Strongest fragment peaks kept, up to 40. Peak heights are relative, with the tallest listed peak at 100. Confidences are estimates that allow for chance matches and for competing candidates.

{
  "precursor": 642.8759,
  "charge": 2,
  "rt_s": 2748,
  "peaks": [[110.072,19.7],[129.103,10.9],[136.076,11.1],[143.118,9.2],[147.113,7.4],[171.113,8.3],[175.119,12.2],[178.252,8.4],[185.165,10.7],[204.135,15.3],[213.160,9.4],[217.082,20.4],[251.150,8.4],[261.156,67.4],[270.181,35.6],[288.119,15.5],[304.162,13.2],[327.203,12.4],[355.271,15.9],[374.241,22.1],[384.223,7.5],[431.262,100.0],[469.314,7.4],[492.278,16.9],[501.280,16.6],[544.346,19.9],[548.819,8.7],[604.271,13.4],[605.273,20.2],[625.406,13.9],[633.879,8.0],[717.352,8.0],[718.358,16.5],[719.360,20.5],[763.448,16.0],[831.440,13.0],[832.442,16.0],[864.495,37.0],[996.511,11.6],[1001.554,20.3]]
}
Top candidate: AVLHTAQYLLR (prob. 99%)
Modifications: none; Mass error: +1.7 ppm; Bonds covered: 5 of 10; Peptide ends: one end was not made by the enzyme; Order taken from the database: A1-V2, A6-L10
Ion assignments: 175.119: y1 +R; 763.448: y6; 864.495: y7 +T; 1001.554: y8 +H; 501.280: y8(2+); 171.113: b2 +AV; 492.278: y8-18(2+); 548.819: y9-18(2+); 143.118: a2; 110.072: imm H; 136.076: imm Y

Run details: Sample: Moorella thermoacetica ATCC 39073. Sample details: strain: ATCC 39073. The protein sample was treated with trypsin for digestion. Mass spectrometer: Orbitrap Fusion Lumos. Fragmentation method: HCD.